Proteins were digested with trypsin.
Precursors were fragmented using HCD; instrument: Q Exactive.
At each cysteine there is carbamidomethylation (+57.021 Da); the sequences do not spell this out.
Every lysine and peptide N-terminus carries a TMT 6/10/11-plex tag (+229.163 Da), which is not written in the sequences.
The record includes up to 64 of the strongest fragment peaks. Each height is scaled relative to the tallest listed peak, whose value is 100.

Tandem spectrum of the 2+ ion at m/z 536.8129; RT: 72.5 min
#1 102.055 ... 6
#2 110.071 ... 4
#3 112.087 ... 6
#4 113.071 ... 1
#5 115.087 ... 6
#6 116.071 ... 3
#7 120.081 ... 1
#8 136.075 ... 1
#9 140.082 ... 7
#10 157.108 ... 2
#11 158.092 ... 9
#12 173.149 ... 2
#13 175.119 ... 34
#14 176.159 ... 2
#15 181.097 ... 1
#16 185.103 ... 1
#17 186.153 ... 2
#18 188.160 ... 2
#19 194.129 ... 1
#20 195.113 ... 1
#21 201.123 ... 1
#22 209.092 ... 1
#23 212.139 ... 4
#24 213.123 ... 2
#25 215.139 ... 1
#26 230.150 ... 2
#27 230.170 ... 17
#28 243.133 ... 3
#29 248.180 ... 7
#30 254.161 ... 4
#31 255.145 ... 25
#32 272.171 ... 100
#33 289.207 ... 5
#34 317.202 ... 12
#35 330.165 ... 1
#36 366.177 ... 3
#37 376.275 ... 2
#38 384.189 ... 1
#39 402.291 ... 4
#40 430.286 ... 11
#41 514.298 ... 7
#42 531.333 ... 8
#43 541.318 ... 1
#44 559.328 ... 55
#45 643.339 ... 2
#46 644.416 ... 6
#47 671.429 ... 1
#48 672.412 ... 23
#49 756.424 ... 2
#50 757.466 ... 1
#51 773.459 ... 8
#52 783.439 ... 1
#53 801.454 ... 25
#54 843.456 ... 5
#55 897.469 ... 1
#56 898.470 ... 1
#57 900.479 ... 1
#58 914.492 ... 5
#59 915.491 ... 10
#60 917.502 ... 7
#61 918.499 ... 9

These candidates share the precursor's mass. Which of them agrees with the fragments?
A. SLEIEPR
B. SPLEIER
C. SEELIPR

A (SLEIEPR).

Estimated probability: 0.85
Alternative assignments: SLELEPR (0.10)
What each peak is (best match): y_2 272.171, b_3 559.328, y_1 175.119, b_5 801.454, y_2-NH3 255.145, b_4 672.412, whole tag 230.170, b_1 317.202, b_2 430.286, y_1-NH3 158.092, a_5 773.459, a_3 531.333, y_4 514.298, imm E 102.055, imm R-NH3 112.087, a_4 644.416, a_1 289.207, a_2 402.291, y_2-H2O 254.161, int LE 243.133, y_5 643.339, y_6 756.424, y_1-H2O 157.108, y_3-NH3 384.189, b_3-H2O 541.318, b_5-H2O 783.439, int LE-CO 215.139